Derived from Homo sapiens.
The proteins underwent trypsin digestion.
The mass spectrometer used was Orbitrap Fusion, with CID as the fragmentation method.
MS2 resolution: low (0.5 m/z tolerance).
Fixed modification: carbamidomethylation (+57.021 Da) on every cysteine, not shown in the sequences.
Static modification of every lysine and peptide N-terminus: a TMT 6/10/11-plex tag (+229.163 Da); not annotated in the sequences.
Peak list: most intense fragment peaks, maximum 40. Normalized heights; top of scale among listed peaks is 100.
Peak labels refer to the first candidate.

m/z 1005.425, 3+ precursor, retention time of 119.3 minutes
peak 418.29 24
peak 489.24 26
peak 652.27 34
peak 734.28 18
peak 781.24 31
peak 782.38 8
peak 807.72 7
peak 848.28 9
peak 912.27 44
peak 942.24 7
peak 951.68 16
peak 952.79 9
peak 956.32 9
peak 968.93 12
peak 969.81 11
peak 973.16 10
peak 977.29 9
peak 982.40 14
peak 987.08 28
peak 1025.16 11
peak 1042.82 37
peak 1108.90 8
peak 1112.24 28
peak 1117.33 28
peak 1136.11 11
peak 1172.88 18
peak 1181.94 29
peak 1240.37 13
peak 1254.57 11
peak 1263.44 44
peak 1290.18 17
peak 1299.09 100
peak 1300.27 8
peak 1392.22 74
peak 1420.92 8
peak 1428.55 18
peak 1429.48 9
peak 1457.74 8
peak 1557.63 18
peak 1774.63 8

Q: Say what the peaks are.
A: 418.29 is y_3 +WGR, 489.24 is y_4 +A, 652.27 is y_5 +Y, 781.24 is y_6 +E, 912.27 is y_7 +M, 1025.16 is y_8 +L, 1240.37 is y_10 +QS, 1457.74 is y_12 +GC, 734.28 is b_4, 848.28 is b_6 +GG, 1428.55 is b_12, 1557.63 is b_13 +E, 807.72 is b_14++ +G, 1774.63 is b_15 +C, 951.68 is b_16++ +Q, 1117.33 is b_19++ +SLM, 1181.94 is b_20++ +E, 1263.44 is b_21++ +Y, 1299.09 is b_22++ +A, 1392.22 is b_23++ +W, 1420.92 is b_24++ +G, 1042.82 is b_18-H2O++, 1172.88 is b_20-H2O++, 1254.57 is b_21-H2O++, 1290.18 is b_22-H2O++, 1112.24 is y_9 or y_20++, 782.38 is y_6 M+1, 1429.48 is b_12 M+1

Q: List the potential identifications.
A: CSQEGGGSGSYEEGCQSLMEYAWGR
Conf.: 0.99
Not ruled out: none close

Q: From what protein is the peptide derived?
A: p53 apoptosis effector related to PMP-22 (PERP, Q96FX8), residues 51 to 75.

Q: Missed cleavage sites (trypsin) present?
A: Count: 0.